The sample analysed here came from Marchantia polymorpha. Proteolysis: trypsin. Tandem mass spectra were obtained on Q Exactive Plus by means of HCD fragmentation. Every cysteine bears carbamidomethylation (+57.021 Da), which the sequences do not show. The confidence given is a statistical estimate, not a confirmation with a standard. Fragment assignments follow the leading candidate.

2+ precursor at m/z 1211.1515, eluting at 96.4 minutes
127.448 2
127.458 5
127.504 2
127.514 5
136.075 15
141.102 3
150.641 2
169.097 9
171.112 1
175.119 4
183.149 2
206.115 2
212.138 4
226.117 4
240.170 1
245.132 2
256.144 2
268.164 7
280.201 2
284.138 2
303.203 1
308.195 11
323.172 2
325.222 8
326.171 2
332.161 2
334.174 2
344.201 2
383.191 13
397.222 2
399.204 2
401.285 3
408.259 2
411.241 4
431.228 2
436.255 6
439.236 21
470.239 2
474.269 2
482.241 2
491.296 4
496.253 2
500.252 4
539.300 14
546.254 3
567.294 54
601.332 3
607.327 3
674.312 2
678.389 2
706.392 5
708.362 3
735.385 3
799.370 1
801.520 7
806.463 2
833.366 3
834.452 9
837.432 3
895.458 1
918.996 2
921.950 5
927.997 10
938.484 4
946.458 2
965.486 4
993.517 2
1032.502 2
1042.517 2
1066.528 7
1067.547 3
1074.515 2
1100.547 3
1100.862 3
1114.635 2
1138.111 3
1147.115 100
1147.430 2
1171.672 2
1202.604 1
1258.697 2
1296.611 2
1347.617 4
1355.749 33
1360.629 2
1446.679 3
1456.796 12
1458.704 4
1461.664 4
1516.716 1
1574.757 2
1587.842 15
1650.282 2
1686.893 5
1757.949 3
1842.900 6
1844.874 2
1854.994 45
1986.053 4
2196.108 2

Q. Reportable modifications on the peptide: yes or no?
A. Negative.

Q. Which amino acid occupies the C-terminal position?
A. Arginine [R].

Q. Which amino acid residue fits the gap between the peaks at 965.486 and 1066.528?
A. A gap of 101.042 fits threonine (T), residue mass 101.048.

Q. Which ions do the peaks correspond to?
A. y1+ at 175.119; y3+ at 401.285; y7+ at 801.520; y10+ at 1114.635; y11+ at 1171.672; y12+ at 1258.697; y13+ at 1355.749; y13++ at 678.389; y14+ at 1456.796; y15+ at 1587.842; y16+ at 1686.893; y17+ at 1757.949; y18+ at 1854.994; y18++ at 927.997; y19+ at 1986.053; y19++ at 993.517; y22++ at 1147.115; b3+ at 226.117; b4+ at 323.172; b5+ at 436.255; b6+ at 567.294; b8+ at 735.385; b9+ at 834.452; b10+ at 965.486; b11+ at 1066.528; y18-H2O++ at 918.996; y22-H2O++ at 1138.111; a5+ at 408.259; a6+ at 539.300; internal AP-CO at 141.102; internal AP at 169.097; internal LM at 245.132; internal PAV at 268.164; internal PPL at 308.195; internal VMT at 332.161; internal MPAV at 399.204; internal PPLM at 439.236; internal PAVMT at 500.252; internal PPLMPA at 607.327

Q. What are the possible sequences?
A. GAPPLMPAVMTPSGPTDLSTVLLR - 0.99
Likely co-fragmented peptide: GIYPAVDPLDSTSTMLQPWIVGEEHYETAQGVK (3+, m/z 1211.26): b2+ at 171.112; y3+ at 303.203; b3+ at 334.174; b4+ at 431.228; b6+ at 601.332; y9+ at 1032.502; y12+ at 1347.617; y13+ at 1446.679; y16+ at 1842.900